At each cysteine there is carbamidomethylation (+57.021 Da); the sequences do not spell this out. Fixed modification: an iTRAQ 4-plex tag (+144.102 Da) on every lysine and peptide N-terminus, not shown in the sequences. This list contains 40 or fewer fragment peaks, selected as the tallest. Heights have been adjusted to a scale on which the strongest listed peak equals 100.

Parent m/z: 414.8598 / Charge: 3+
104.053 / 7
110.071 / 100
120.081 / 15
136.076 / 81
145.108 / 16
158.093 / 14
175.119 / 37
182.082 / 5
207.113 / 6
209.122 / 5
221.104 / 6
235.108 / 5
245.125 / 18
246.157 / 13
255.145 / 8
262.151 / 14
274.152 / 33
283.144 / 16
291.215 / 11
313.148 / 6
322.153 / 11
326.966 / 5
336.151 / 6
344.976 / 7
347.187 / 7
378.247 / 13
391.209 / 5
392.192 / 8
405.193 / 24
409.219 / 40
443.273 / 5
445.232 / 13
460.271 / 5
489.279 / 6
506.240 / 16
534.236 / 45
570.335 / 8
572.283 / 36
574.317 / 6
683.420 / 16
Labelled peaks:
| m/z | ion |
|---|---|
| 175.119 | y1 +R |
| 262.151 | y2 +S |
| 409.219 | y3 +F |
| 572.283 | y4 +Y |
| 274.152 | b1 +E |
| 405.193 | b2 +M |
| 534.236 | b3 +E |
| 336.151 | b4^2 +H |
| 158.093 | y1-NH3 |
| 245.125 | y2-NH3 |
| 391.209 | y3-H2O |
| 392.192 | y3-NH3 |
| 246.157 | a1 |
| 506.240 | a3 |
| 207.113 | FS-CO internal |
| 235.108 | FS internal |
| 104.053 | imm. M |
| 110.071 | imm. H |
| 120.081 | imm. F |
| 136.076 | imm. Y |
| 145.108 | whole tag |
Suggested sequence: EMEHYFSR
Est. probability: 99%
Modified residues: only the fixed ones | Precursor error: -3.6 ppm | Share of listed intensity explained: 77% | Bonds covered: 7 of 7 | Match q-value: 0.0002 | Protein: Phosphoacetylglucosamine mutase (Pgm3, Q9CYR6) | Residues: 223-230 | Species: Mus musculus | Stretches of unproven order: none

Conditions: Sample source (organism): Mus musculus. Sample details: material: sperm; itraq mix: Cmtm4 knockout and wild type. Digestion was done with trypsin. MS instrument: Q Exactive.